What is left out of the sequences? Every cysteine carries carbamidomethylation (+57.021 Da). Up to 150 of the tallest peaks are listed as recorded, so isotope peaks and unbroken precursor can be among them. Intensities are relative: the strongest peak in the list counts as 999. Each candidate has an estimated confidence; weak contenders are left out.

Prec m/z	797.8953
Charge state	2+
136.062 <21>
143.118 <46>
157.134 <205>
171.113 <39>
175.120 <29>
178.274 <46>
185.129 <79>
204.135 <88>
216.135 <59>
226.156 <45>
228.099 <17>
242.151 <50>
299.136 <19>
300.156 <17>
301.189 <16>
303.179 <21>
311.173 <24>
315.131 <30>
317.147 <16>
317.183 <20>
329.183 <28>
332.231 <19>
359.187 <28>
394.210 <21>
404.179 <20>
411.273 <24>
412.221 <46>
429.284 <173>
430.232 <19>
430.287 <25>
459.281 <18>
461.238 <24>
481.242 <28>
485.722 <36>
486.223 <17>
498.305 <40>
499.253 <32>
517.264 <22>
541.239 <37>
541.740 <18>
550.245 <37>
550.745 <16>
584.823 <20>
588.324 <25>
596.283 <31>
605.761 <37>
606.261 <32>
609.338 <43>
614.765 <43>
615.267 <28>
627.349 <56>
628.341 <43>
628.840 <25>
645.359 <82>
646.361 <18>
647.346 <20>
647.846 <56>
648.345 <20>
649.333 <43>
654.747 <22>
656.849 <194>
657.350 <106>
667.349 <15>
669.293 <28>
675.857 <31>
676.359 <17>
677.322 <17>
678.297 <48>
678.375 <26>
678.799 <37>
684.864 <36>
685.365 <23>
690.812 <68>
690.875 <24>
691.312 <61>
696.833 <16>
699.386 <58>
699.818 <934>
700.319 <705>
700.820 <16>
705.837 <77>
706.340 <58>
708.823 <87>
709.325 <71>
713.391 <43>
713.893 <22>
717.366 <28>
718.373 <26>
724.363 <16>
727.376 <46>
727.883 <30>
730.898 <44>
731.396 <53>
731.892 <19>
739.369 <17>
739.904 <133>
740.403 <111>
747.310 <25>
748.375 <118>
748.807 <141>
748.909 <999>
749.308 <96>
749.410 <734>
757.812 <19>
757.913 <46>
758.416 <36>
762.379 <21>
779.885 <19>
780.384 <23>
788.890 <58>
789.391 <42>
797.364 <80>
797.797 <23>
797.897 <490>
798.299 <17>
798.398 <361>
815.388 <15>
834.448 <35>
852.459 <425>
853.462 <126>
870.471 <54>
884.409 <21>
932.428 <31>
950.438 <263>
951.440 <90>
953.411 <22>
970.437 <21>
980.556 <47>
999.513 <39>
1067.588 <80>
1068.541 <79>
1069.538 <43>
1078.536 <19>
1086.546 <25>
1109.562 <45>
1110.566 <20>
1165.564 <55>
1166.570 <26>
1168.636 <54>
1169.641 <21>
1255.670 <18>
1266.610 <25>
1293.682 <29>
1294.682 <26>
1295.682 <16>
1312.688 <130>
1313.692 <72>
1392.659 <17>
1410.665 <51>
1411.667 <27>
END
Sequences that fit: {"AIGSTSKPQES[+79.9663]PKGK": "very high"}
Monoisotopic mass: 1593.7764 Da
Residues the ladder does not order: P8-Q9, G14-K15
Marked peaks: 204.135: y2; 332.231: y3; 429.284: y4; 596.283: y5; 950.438: y8; 1078.536: y9; 1165.564: y10; 1266.610: y11; 677.322: y12^2+; 1410.665: y13; 705.837: y13^2+; 762.379: y14^2+; 185.129: b2; 242.151: b3; 329.183: b4; 430.232: b5; 517.264: b6; 645.359: b7; 870.471: b9; 999.513: b10; 411.273: y4-H2O; 498.305: y5-H3PO4; 932.428: y8-H2O; 980.556: y9-H3PO4; 1067.588: y10-H3PO4; 1168.636: y11-H3PO4; 584.823: y11-H3PO4^2+; 1255.670: y12-H3PO4; 1312.688: y13-H3PO4; 1392.659: y13-H2O; 656.849: y13-H3PO4^2+; 696.833: y13-H2O^2+; 713.391: y14-H3PO4^2+; 311.173: b4-H2O; 412.221: b5-H2O; 499.253: b6-H2O; 627.349: b7-H2O; 852.459: b9-H2O; 1068.541: b11-H3PO4; 1293.682: b13-H3PO4; 647.346: b13-H3PO4^2+; 675.857: b14-H3PO4^2+; 157.134: a2; 301.189: a4; 748.909: p-H3PO4^2+; 788.890: p-H2O^2+; 797.897: p^2+; 143.118: int. IG-CO; 171.113: int. IG; 216.135: int. SK; 226.156: int. KP; 317.183: int. TSK; 747.310: int. PQES[+79.9663]PK; 430.287: y4 isotope; 646.361: b7 isotope; 657.350: y13-H3PO4^2+ isotope; 676.359: b14-H3PO4^2+ isotope; 706.340: y13^2+ isotope; 713.893: y14-H3PO4^2+ isotope; 749.410: p-H3PO4^2+ isotope; 789.391: p-H2O^2+ isotope; 798.398: p^2+ isotope; 853.462: b9-H2O isotope; 951.440: y8 isotope; 1069.538: b11-H3PO4 isotope; 1166.570: y10 isotope; 1169.641: y11-H3PO4 isotope; 1294.682: b13-H3PO4 isotope; 1295.682: b13-H3PO4 2nd isotope; 1313.692: y13-H3PO4 isotope; 1411.667: y13 isotope

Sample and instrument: Species listed for the study: Saccharomyces cerevisiae and Homo sapiens. Experimental condition: extract: phosphopeptides (Fe(III)-IMAC enrichment). The experiment used Orbitrap Fusion Lumos as its mass spectrometer.